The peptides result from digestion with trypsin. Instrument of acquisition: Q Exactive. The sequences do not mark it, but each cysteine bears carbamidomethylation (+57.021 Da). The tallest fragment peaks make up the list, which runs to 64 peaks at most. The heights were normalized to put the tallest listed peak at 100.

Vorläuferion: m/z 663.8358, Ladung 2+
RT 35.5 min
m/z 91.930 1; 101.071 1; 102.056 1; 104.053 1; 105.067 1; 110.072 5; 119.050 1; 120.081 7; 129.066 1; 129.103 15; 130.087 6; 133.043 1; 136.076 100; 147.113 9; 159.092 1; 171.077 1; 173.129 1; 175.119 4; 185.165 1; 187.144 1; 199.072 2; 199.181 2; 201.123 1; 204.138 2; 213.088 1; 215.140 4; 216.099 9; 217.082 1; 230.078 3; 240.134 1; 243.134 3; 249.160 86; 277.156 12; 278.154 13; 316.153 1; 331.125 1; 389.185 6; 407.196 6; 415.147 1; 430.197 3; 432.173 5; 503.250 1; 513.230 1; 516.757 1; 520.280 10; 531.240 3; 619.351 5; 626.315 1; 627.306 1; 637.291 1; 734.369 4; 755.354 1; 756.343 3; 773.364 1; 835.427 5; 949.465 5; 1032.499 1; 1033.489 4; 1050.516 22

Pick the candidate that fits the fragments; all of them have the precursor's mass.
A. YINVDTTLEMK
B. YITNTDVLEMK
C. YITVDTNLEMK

B
Matches among the b and y ions: 6 for A, 10 for B and 7 for C.

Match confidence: 99%
Matched peaks:
y1+ 147.11
y2+ 278.15
y3+ 407.20
y4+ 520.28
y5+ 619.35
y6+ 734.37
y7+ 835.43
y8+ 949.47
y9+ 1050.52
b2+ 277.16
y1-H2O+ 129.10
y1-NH3+ 130.09
y3-H2O+ 389.19
y4-NH3+ 503.25
y9-NH3+ 1033.49
y9-H2O++ 516.76
b9-NH3+ 1032.50
a2+ 249.16
IT-CO internal 187.14
TD-H2O internal 199.07
IT internal 215.14
TN internal 216.10
TD internal 217.08
LE internal 243.13
TDV internal 316.15
NTD internal 331.13
NTDV internal 430.20
TNTD internal 432.17
imm. E 102.06
imm. M 104.05
imm. Y 136.08